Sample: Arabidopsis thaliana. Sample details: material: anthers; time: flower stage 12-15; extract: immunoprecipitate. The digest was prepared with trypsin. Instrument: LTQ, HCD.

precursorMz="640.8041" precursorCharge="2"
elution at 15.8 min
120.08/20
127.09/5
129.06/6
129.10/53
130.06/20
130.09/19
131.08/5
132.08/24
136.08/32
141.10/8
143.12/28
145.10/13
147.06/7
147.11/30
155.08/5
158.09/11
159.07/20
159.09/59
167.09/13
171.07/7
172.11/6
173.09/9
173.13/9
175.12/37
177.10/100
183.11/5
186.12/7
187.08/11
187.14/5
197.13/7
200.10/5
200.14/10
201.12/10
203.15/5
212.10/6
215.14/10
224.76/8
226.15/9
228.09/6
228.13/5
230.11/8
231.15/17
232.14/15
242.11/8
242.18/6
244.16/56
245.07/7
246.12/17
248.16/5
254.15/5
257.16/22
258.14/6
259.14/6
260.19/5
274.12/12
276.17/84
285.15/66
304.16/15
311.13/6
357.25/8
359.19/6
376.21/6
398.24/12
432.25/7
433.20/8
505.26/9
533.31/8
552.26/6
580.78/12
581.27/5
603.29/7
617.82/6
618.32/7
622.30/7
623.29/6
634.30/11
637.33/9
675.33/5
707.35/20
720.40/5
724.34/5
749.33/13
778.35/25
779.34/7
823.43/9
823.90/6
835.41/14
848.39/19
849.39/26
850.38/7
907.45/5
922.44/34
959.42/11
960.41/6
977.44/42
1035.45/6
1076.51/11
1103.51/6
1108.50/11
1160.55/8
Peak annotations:
| m/z | ion |
|---|---|
| 145.10 | a2+ |
| 155.08 | b2-H2O+ |
| 158.09 | y1-NH3+ |
| 159.09 | Imm-W |
| 173.09 | b2+ |
| 175.12 | y1+ |
| 232.14 | y2+ |
| 432.25 | y4+ |
| 533.31 | y5+ |
| 581.27 | y10-H2O++ |
| 707.35 | y6+ |
| 835.41 | y7+ |
| 922.44 | y8+ |
| 1108.50 | y9+ |
Sequence: TAWSQC(+71.04)TSIGR
Chance of being right: 90%
Calculated monoisotopic mass: 1279.5979 Da
Explained intensity: 17%
Cleavages seen: 8 of 10
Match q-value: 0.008
Order taken from the database: T1-A2, S8-I9